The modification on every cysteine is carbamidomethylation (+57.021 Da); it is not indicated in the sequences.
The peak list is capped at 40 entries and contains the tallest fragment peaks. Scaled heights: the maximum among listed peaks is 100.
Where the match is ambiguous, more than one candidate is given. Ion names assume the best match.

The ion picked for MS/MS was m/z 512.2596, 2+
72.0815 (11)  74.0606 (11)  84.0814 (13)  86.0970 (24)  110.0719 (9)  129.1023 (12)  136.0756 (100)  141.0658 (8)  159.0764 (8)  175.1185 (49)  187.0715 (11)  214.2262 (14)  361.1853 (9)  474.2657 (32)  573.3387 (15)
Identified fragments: 175.12 [y1 +R]; 361.19 [y3 +AD]; 474.27 [y4 +I]; 573.34 [y5 +V]; 187.07 [b2 +AD]; 159.08 [a2]; 72.08 [immonium V]; 74.06 [immonium T]; 86.10 [immonium L/I]; 136.08 [immonium Y]
Ranking:
- ADYTVIADR [99%]
Modified residues: none; Molecular formula: C44H70N12O16; Calculated monoisotopic mass: 1022.5033 Da; Matched intensity: 82%; Bond coverage: 5 of 8; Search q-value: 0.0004

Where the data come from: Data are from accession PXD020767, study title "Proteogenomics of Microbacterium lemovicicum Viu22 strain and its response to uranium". The sample was obtained from Microbacterium sp. LEw-1055. Conditions of this sample: strain: Viu22. Proteolysis: trypsin. Acquisition instrument: Q Exactive HF.